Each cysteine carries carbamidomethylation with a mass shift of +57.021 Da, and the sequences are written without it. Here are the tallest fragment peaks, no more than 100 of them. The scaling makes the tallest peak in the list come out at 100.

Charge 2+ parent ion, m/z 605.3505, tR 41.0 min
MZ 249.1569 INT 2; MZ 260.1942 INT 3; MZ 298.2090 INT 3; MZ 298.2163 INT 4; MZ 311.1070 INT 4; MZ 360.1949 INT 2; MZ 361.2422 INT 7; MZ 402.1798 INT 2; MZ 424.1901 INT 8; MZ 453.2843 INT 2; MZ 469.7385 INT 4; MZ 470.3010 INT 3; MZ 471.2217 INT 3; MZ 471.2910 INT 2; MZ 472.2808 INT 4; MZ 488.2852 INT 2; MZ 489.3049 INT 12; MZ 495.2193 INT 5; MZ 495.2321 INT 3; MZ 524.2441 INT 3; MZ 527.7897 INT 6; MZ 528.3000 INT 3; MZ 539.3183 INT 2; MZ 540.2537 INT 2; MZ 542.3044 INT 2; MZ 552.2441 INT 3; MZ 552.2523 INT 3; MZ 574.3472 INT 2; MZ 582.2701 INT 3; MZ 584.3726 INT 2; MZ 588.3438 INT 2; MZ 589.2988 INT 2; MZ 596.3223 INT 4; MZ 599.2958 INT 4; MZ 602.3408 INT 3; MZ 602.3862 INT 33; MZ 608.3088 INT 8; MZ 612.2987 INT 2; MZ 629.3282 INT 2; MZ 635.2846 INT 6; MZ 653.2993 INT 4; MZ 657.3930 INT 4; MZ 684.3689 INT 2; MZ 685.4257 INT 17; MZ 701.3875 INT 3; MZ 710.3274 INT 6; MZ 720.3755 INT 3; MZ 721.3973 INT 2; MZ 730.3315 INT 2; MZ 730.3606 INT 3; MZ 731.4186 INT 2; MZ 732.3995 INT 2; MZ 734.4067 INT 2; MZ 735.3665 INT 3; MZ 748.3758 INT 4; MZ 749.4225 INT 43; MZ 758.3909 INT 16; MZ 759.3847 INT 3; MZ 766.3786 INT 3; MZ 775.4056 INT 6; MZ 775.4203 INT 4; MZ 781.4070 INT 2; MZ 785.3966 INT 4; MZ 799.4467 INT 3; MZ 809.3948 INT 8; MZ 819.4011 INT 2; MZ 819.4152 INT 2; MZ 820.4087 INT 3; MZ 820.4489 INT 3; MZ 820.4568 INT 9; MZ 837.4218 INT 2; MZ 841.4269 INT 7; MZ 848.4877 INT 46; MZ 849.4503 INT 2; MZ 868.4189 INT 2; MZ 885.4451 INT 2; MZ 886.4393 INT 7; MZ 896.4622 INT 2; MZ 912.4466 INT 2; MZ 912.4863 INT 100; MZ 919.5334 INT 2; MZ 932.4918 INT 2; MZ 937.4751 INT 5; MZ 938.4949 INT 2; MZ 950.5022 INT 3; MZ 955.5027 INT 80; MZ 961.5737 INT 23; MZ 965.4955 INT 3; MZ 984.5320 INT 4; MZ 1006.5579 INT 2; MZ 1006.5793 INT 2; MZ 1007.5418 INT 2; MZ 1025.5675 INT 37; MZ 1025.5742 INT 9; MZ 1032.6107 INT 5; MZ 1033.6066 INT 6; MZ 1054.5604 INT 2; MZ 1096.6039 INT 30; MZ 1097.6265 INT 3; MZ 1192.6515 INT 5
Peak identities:
y2: 260.19
b3: 298.21
internal YM(+15.99): 311.11
y3: 361.24
internal IYM(+15.99): 424.19
y4-18: 471.29
y4-17: 472.28
y4: 489.30
internal YM(+15.99)IQ: 552.24
y5-18: 584.37
y5: 602.39
b5: 608.31
b6-64: 657.39
y6-64: 685.43
b6: 721.40
y6-18: 731.42
y6-17: 732.40
y6: 749.42
y7-64: 848.49
b7: 849.45
y7: 912.49
b8-18: 932.49
b8: 950.50
y8-64: 961.57
y8-18: 1007.54
y8: 1025.57
y9-64: 1032.61
y9-64 iso1: 1033.61
y9: 1096.60
Proposed peptide: IAIYM(+15.99)IQTIK (prob. 0.99)
Modifications: oxidation on M5
Chemical formula: C56H96N12O15S
Theoretical neutral mass: 1208.6839 Da
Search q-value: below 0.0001
Residues whose order the peaks leave open: I9-K10

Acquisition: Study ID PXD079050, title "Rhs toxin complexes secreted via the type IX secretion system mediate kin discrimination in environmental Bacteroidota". The sample originates from Chryseobacterium nematophagum. Sample conditions: material: culture supernatant (secreted proteins); genotype: wild type; time: overnight culture; extract: TCA precipitation. Peptides were produced with trypsin as the protease. Which instrument? timsTOF HT.